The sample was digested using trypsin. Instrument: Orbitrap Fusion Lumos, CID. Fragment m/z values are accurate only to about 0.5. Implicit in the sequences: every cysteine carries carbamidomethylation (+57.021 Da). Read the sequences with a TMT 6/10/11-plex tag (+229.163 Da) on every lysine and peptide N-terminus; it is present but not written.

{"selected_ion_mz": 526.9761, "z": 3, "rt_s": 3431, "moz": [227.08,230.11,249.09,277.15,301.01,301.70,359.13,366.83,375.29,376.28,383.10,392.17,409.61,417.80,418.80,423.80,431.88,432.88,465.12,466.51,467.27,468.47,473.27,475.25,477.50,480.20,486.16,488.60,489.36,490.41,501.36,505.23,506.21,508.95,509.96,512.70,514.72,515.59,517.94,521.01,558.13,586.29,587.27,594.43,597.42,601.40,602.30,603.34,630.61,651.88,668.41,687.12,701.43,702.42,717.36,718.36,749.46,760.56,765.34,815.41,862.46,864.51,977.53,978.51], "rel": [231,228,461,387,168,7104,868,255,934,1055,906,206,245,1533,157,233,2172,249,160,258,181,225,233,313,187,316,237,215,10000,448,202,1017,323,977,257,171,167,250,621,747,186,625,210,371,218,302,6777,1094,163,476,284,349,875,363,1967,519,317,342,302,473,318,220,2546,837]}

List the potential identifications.
EEINFVEIK, 0.99

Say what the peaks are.
359.13,b1 or y4(2+)
376.28,y1
431.88,b5(2+)
489.36,y2
490.41,y2 13C
602.30,b8(2+)
717.36,y4
718.36,y4 13C
862.46,b5
864.51,y5